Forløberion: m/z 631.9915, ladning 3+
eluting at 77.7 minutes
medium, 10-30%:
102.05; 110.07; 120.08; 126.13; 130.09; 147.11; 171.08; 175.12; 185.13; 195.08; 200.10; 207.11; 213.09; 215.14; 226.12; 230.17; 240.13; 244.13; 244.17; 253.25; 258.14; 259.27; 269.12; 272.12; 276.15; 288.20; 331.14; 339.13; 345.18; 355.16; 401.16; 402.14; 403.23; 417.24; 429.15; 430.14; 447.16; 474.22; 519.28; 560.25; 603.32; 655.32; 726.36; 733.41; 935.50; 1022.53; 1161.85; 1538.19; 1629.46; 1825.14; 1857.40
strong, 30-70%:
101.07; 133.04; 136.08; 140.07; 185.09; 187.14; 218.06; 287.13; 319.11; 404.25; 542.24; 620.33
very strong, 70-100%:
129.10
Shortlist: {"QTGC(+57.02)LLAQSTTITDKEK": 0.99}
Calculated mass: 1892.9513 Da | Explained intensity: 48% | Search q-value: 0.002 | Order not shown by the fragments: Q1-G3, L6-Q8
Labelled peaks: 147.11 y1, 276.15 y2, 404.25 y3, 519.28 y4, 620.33 y5, 733.41 y6, 935.50 y8, 1022.53 y9, 287.13 b3, 447.16 b4, 560.25 b5, 129.10 y1-H2O, 130.09 y1-NH3, 258.14 y2-H2O, 213.09 b2-NH3, 269.12 b3-H2O, 429.15 b4-H2O, 430.14 b4-NH3, 542.24 b5-H2O, 655.32 b6-H2O, 726.36 b7-H2O, 101.07 a1, 319.11 int(TGC(+57.02)), 331.14 int(GC(+57.02)L), 345.18 int(TDK), 474.22 int(TDKE), 102.05 E immonium, 133.04 C(cam) immonium

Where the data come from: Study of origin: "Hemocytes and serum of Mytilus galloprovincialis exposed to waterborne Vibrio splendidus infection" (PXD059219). The sample was sourced from Mytilus galloprovincialis. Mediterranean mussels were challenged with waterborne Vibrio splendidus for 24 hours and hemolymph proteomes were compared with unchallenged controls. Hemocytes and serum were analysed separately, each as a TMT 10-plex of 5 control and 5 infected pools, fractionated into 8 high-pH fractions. Sample details: run type: fraction series; material: hemocytes; tmt mix: 5 control and 5 Vibrio splendidus infected pools; fraction: high pH fraction 1. Proteins were cut into peptides with trypsin. MS instrument: LTQ Orbitrap Elite.